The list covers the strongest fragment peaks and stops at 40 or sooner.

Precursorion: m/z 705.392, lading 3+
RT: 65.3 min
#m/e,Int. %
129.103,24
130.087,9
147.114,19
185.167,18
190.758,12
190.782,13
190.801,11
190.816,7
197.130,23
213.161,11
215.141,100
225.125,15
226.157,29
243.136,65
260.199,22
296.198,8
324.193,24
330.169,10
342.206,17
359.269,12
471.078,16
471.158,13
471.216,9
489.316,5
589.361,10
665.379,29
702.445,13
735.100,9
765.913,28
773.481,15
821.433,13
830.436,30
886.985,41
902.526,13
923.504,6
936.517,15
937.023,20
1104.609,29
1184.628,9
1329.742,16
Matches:
#1 ELVLESNPKW[Oxidation]EALTEVLK, high
Modified residues: oxidation on W10
Formula: C96H156N22O31
Theoretical neutral mass: 2113.1307 Da
Matched intensity: 82%
From protein: DNA repair endonuclease XPF (ERCC4, Q92889)
Residues: 372-389
Measured neutral mass: 2113.154 Da
Order not fixed by the main ion series: E1-L2, S6-N7, P8-K9, T14-E15
What each peak is:
mz,ion
215.141,a2
243.136,b2
886.985,y15 2+
830.436,y14 2+
226.157,int(PK)
1104.609,y9
665.379,y11 2+
765.913,y13 2+
324.193,b3-H2O
129.103,y1-H2O
260.199,y2
937.023,y16 2+ isotope
147.114,y1
185.167,int(LV-CO)
342.206,b3
1329.742,y11
225.125,b2-H2O
936.517,y16 2+
773.481,y7
821.433,y14-H2O 2+
902.526,y8
702.445,y6
359.269,y3
213.161,int(LV)
330.169,int(LES)
589.361,y5
130.087,y1-NH3

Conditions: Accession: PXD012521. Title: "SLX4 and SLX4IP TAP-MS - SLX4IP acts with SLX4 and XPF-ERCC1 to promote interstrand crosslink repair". This one is from Homo sapiens. Experimental condition: strain: HEK293T; material: cells; treatment: mitomycin C; dose: 100 ng/ml; time: 24 h; extract: tandem affinity purification (streptavidin and S-protein beads). The digesting enzyme was trypsin. For these measurements the instrument was Q Exactive and fragmentation was done by HCD.